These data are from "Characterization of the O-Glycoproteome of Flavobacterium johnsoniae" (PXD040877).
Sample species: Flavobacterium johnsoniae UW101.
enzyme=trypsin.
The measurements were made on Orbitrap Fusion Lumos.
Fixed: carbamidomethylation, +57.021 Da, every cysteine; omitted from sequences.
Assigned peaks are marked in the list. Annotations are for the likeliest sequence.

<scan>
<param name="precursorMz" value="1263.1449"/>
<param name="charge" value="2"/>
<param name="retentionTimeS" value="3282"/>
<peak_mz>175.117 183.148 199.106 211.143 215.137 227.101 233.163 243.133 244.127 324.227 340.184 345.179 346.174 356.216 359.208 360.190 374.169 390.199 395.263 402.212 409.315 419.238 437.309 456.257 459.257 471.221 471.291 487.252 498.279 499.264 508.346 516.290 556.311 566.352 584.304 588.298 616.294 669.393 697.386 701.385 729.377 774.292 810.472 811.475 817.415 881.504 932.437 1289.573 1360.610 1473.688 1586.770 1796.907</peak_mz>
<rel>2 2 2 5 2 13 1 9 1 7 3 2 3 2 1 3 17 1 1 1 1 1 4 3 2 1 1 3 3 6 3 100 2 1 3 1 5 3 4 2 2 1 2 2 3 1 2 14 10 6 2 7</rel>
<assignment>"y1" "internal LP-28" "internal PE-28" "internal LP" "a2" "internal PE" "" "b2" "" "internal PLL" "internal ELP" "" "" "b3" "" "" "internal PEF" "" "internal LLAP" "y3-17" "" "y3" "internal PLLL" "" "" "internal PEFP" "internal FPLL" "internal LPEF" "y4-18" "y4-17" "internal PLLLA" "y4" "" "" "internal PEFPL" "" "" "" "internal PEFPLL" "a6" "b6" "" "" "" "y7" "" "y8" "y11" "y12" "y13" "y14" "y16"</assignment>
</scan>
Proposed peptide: IELPEFPLLLAPMEDVSDPPFR
Confidence: confident
Modifications: none; Molecular formula: C118H181N25O34S; Calculated mass: 2524.2923 Da; Backbone bonds with an ion: 12 of 21; Protein: tRNA-dihydrouridine synthase (Fjoh_1074, A5FL15); Location: 9-30; Cleavage: one end was not made by the enzyme; Stretches of unproven order: I1-E2, P4-F6, P7-L8, P12-E14, V16-D18, P20-F21